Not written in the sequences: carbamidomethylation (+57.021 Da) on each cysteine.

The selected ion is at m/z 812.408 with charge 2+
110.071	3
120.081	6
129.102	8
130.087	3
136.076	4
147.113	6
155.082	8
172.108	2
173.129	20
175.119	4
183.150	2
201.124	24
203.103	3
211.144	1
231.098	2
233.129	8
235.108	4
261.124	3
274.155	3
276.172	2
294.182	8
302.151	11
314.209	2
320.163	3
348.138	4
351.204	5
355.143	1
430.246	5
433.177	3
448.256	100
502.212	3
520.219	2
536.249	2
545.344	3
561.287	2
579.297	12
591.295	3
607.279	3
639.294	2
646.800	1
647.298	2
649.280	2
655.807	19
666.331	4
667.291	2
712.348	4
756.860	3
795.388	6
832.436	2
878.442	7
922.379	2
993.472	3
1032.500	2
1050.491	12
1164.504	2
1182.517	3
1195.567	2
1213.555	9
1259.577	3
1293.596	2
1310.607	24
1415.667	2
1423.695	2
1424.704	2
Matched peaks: 147.113 is y1; 545.344 is y4; 878.442 is y7; 993.472 is y8; 1050.491 is y9; 1213.555 is y10; 607.279 is y10^2+; 1310.607 is y11; 655.807 is y11^2+; 1423.695 is y12; 712.348 is y12^2+; 201.124 is b2; 314.209 is b3; 129.102 is y1-H2O; 130.087 is y1-NH3; 646.800 is y11-H2O^2+; 647.298 is y11-NH3^2+; 173.129 is a2; 136.076 is imm Y; 1424.704 is y12 isotope
Match: SILPYGDSMDRIEK [firm]
Modifications: none; Formula: C70H114N18O24S; Monoisotopic mass: 1622.7974 Da; Backbone bonds with an ion: 8 of 13; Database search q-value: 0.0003; Source protein: Collagen alpha-1(XVII) chain (COL17A1, Q9UMD9)

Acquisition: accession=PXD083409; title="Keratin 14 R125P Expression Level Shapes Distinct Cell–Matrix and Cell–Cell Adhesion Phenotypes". Taxon: Homo sapiens. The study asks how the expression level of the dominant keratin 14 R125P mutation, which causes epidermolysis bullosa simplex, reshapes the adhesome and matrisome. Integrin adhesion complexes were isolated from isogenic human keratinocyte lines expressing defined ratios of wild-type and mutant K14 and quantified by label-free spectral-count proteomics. Experimental condition: material: integrin adhesion complexes from keratinocytes; time: 72 h culture; extract: DTBP-crosslinked integrin adhesion complex isolation, in-gel trypsin digestion. Proteolysis: trypsin. Mass spectrometer: Q Exactive HF.